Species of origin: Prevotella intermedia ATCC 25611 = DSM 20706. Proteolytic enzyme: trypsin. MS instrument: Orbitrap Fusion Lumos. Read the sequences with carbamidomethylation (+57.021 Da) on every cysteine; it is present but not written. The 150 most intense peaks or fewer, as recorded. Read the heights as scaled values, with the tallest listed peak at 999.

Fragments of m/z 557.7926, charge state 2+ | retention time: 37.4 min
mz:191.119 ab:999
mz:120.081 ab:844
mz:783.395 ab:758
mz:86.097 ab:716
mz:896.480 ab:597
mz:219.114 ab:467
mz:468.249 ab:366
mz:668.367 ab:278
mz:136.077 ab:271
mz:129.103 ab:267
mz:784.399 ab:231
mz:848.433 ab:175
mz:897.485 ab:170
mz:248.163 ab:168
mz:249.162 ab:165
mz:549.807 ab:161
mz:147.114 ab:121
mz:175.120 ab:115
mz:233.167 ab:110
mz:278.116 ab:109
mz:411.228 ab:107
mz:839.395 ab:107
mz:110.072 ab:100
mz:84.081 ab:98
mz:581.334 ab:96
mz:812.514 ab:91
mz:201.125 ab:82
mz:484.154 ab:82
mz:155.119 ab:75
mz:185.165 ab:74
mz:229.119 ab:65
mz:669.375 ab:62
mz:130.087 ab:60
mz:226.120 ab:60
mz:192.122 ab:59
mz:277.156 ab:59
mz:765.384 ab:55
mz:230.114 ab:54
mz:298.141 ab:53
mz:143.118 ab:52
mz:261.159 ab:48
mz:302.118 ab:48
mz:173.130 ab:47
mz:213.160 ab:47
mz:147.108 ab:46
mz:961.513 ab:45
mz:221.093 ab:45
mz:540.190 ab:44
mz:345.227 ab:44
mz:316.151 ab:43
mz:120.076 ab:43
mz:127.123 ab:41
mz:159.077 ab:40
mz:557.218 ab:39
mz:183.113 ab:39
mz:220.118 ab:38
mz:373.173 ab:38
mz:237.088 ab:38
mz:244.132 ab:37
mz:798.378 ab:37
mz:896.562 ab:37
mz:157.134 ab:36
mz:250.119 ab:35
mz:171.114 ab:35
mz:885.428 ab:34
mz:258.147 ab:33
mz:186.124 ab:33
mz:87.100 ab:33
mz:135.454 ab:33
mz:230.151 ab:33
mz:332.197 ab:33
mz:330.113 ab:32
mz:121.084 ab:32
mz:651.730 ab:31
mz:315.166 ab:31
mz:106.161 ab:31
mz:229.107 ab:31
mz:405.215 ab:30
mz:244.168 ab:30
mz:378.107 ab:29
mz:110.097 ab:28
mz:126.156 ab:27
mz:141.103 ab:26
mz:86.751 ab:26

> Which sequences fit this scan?
AFIDSIGYTK 99%

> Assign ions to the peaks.
y1	147.114
y2	248.163
y3	411.228
y4	468.249
y5	581.334
y6	668.367
y7	783.395
y8	896.480
b2	219.114
b3	332.197
y1-H2O	129.103
y1-NH3	130.087
y2-H2O	230.151
y7-H2O	765.384
a2	191.119
internal IG-CO	143.118
internal IG	171.114
internal SI-CO	173.130
internal SI-H2O	183.113
internal SI	201.125
internal GY	221.093
internal ID	229.119
internal SIG	258.147
internal IDS-H2O	298.141
internal IDS	316.151
internal DSIG	373.173
immonium K-NH3	84.081
immonium L/I	86.097
immonium F	120.081
immonium Y	136.077
immonium L/I M+1	87.100
immonium F M+1	121.084
a2 M+1	192.122
b2 M+1	220.118
y6 M+1	669.375
y7 M+1	784.399
y8 M+1	897.485

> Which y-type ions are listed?
y1, y2, y3, y4, y5, y6, y7 and y8.

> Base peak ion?
Peak m/z 191.119 -> a2: the first 2 residues (AF), charge 1+, minus CO.

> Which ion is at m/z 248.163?
What appears at m/z 248.163 is y2, namely the last 2 residues (TK), charge 1+.

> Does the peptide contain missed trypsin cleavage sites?
There are none.